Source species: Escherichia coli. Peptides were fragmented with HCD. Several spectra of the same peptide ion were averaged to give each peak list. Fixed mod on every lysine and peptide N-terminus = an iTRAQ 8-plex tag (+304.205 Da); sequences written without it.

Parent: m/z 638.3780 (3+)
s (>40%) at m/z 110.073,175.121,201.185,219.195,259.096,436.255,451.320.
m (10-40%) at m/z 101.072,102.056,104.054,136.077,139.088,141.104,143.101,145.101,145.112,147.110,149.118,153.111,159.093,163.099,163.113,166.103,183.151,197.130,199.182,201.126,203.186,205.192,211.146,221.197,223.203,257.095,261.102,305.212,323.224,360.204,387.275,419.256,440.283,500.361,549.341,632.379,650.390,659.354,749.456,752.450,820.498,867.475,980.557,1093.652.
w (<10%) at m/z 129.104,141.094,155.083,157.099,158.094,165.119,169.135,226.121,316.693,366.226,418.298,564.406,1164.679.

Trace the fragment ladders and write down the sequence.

For the precursor at m/z 638.3780 in charge state 3+, the neutral mass is 1912.112 Da.

y series, read from the C-terminus, beginning at water plus a proton (19.018):
y1 175.121: +156.103 = R
y3 387.275: +212.154 = a gap that may be L/I + V (this step gives no order)
y4 500.361: +113.086 = L/I
y6 752.450: +252.089 = a gap that may be D + H (this step gives no order)
y7 867.475: +115.025 = D
y8 980.557: +113.082 = L/I
y9 1093.652: +113.095 = L/I
y10 1164.679: +71.027 = A
Delta mass, final y ion to intact peptide (MH+): 748.44 = a stretch that the mass alone does not identify

Reading the b ions from the N-terminus, with a proton (1.007) as the start:
b1 436.255: +435.248 = M with the terminal +304.21
b2 549.341: +113.086 = L/I
b3 650.390: +101.049 = T
b4 749.456: +99.066 = V
b5 820.498: +71.042 = A

Combined: MLTVALLD[gap 252.089]L[gap 212.154]R. These steps give only the mass of each gap. Leu and Ile weigh the same, so both are written L.

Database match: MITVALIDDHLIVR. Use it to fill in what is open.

The gap of 252.089 is DH, calculated 252.086.
The gap of 212.154 is IV, calculated 212.152.
Its calculated mass is 1912.112 Da, and the precursor gives 1912.112.

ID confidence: almost certain, 99%
Labelled peaks:
  110.073 imm H
  175.121 y1
  436.255 b1
  650.390 b3
  867.475 y7
  632.379 y11++
  820.498 b5
  305.212 tag ion
  549.341 b2
  752.450 y6
  980.557 y8
  749.456 b4
  500.361 y4
  1093.652 y9
  104.054 imm M
  387.275 y3
  1164.679 y10
  158.094 y1-NH3